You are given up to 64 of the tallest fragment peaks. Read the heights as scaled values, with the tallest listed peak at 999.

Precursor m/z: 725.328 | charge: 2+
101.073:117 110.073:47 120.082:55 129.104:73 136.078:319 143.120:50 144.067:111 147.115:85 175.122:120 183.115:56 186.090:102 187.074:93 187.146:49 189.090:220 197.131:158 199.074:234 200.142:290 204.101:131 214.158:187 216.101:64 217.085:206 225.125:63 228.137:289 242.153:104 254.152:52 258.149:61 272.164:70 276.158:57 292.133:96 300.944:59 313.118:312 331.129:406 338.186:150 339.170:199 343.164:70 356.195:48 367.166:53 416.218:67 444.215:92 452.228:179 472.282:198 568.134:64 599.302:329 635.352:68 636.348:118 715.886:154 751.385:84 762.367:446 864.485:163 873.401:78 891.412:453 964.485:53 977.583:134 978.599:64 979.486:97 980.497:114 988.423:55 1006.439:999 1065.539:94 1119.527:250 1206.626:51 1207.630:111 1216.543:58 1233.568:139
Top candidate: DTNLDEYFNYR
ID confidence: 0.99
Modified residues: none | Formula: C64H88N16O23 | Theoretical neutral mass: 1448.6208 Da | Explained intensity: 61% | Backbone bonds with an ion: 9 of 10 | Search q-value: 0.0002 | Protein's organism: Carnobacterium maltaromaticum | Order not fixed by the main ion series: D1-T2
Ions assigned: y7 = 1006.439 | y6 = 891.412 | y5 = 762.367 | b3 = 331.129 | y4 = 599.302 | Imm-Y = 136.078 | b3-H2O = 313.118 | NL-CO internal = 200.142 | NL internal = 228.137 | y8 = 1119.527 | b2-H2O = 199.074 | a2 = 189.090 | b2 = 217.085 | y3 = 452.228 | y2 = 338.186 | y9 = 1233.568 | y1 = 175.122 | b4 = 444.215 | y6-H2O = 873.401 | NLD internal = 343.164 | a4 = 416.218 | TN internal = 216.101 | y9-NH3 = 1216.543 | Imm-F = 120.082 | y7-H2O = 988.423

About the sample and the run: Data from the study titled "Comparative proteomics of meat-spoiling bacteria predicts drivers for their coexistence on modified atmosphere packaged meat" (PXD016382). Sample conditions: material: bacterial cells; medium: meat simulation medium; time: exponential growth phase. Protein cleavage by trypsin. Mass spectrometer: Q Exactive HF-X. Fragmentation method: HCD.